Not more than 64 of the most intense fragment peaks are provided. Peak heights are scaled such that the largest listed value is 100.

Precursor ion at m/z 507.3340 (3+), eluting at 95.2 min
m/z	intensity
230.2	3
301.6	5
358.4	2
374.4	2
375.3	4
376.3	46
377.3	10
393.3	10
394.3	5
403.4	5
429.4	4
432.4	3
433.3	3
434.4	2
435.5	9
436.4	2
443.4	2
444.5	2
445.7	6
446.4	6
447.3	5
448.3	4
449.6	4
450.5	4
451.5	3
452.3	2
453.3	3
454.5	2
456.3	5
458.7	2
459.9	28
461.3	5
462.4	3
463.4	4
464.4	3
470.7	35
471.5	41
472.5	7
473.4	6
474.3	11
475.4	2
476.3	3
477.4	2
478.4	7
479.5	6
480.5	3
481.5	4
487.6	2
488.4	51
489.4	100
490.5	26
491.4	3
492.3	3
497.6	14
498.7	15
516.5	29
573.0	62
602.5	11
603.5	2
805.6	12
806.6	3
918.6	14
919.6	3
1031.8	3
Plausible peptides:
#1 (tmt)-YLLEGILLK(tmt)	secure
Monoisotopic mass: 1518.9791 Da | Precursor error: +0.7 ppm | Matched intensity: 68% | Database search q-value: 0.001 | Organism: Synechococcus elongatus | Residues the ladder does not order: L2-G5
Fragment annotation: 376.3 y1; 377.3 y1 13C; 393.3 b1; 403.4 b5(2+); 459.9 b6(2+); 471.5 y2-H2O; 472.5 y2-H2O 13C; 478.4 a2; 488.4 b2-H2O; 489.4 y2; 490.5 y2 13C; 516.5 b7(2+); 573.0 b8(2+); 602.5 y3; 603.5 y3 13C; 805.6 b5; 806.6 b5 13C; 918.6 b6; 919.6 b6 13C; 1031.8 b7

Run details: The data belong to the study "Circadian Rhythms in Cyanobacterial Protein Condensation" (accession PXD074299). The sample comes from Synechococcus elongatus PCC 7942 = FACHB-805. Conditions of this sample: strain: PCC 7942; time: dusk; extract: soluble supernatant fraction. Proteolytic enzyme: trypsin. Fragmentation: CID; instrument: Orbitrap Fusion Lumos. Expect fragment mass errors of up to 0.5 m/z.